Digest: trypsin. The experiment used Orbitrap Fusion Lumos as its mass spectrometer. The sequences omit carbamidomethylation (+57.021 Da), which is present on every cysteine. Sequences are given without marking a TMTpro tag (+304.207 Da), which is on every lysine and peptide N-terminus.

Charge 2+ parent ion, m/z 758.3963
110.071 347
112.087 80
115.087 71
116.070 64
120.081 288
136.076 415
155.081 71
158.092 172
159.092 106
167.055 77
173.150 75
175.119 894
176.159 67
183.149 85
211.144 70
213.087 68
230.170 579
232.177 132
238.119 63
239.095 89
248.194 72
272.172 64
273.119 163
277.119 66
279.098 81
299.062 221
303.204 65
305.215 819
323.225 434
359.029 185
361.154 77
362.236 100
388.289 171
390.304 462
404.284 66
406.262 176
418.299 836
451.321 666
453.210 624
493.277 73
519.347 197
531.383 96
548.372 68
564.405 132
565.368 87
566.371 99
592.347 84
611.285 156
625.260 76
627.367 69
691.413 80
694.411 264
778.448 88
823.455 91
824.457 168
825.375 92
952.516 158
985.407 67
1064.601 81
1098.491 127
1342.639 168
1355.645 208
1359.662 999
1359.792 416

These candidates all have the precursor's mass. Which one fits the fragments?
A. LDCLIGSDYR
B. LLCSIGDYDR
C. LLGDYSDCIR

LLCSIGDYDR, option B. Matched b and y ions per candidate: 4 for A, 10 for B and 5 for C.

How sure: confident, 99%
Assigned peaks: 112.087 Imm-R-NH3, 136.076 Imm-Y, 158.092 y1-NH3, 175.119 y1, 273.119 y2-NH3, 305.215 whole tag, 361.154 int. LCS, 390.304 a1, 418.299 b1, 453.210 y3, 531.383 b2, 625.260 y5, 691.413 b3, 778.448 b4, 825.375 y7, 985.407 y8, 1098.491 y9